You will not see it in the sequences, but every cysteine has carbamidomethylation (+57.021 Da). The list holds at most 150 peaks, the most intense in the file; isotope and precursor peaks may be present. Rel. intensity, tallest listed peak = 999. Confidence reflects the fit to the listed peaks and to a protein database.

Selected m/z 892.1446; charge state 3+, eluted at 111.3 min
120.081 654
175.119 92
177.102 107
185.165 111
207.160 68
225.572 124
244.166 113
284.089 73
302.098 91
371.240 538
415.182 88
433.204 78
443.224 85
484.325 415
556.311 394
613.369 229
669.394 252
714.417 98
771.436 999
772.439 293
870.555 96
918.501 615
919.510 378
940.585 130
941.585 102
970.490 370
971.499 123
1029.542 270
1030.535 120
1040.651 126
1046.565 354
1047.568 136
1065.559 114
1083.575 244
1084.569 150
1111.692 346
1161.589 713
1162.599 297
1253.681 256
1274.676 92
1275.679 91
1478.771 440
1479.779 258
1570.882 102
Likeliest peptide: EGDIIKEGQIIGFLDQFGTELPVR
Match confidence: near certain, 99%
Explained intensity: 78% | From protein: Lipoyl-binding domain-containing protein (LOC101263617, A0A3Q7GST8) | Protein positions: 232-255 | Organism: Solanum lycopersicum | Neutral mass: 2673.412 Da
Fragment assignments: {"120.081": "immonium F", "175.119": "y1", "284.089": "b3-H2O", "302.098": "b3", "371.240": "y3", "415.182": "b4", "443.224": "int(KEGQ)", "484.325": "y4", "613.369": "y5", "714.417": "y6", "771.436": "y7", "772.439": "y7 iso1", "918.501": "y8", "919.510": "y8 iso1", "970.490": "b9", "971.499": "b9 iso1", "1029.542": "y9-NH3", "1046.565": "y9", "1047.568": "y9 iso1", "1065.559": "b10-H2O", "1083.575": "b10", "1161.589": "y10", "1162.599": "y10 iso1", "1253.681": "b12", "1274.676": "y11", "1275.679": "y11 iso1", "1478.771": "y13", "1479.779": "y13 iso1"}

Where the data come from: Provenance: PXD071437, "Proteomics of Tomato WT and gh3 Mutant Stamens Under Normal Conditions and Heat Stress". Organism: Solanum lycopersicum. The sample was digested using trypsin. Spectra from Q Exactive.